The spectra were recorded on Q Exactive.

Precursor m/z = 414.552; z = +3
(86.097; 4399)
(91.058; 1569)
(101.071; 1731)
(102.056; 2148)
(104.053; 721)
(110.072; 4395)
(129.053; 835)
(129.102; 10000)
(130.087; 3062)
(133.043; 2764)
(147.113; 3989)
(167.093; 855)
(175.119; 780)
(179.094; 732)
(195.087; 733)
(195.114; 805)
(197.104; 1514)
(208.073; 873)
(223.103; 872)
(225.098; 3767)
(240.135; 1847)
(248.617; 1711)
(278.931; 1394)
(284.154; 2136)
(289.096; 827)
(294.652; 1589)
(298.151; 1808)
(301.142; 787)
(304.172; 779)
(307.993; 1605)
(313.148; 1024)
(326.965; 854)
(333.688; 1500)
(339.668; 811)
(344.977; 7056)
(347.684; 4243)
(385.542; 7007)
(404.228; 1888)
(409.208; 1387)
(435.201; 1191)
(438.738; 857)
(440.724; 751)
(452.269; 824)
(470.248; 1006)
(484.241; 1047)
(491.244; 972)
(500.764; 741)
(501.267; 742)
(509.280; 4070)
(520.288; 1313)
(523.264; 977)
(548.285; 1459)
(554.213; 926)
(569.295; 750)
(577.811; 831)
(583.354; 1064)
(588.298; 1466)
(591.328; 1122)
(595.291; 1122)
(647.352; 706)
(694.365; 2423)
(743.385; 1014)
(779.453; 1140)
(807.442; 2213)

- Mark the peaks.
  147.113: y1 +K
435.201: y3 +C[+57.0215]Q
548.285: y4 +I
647.352: y5 +V
509.280: y8++ +DRV
577.811: y9++ +H
385.542: y9+++
225.098: b2 +SH
248.617: b4++ +DR
595.291: b5 +V
298.151: b5++
694.365: b6 +V
347.684: b6++
807.442: b7 +I
404.228: b7++
484.241: b8++ +C[+57.0215]
129.102: y1-H2O
130.087: y1-NH3
500.764: y8-NH3++
569.295: y9-NH3++
197.104: a2
779.453: a7
289.096: internal C[+57.0215]Q
86.097: imm L/I
101.071: imm Q
110.072: imm H
133.043: imm C(cam)
501.267: y8-NH3++ isotope

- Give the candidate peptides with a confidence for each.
  SHDRVVIC[+57.0215]QK
Probability: 0.99
Alternatives: n/a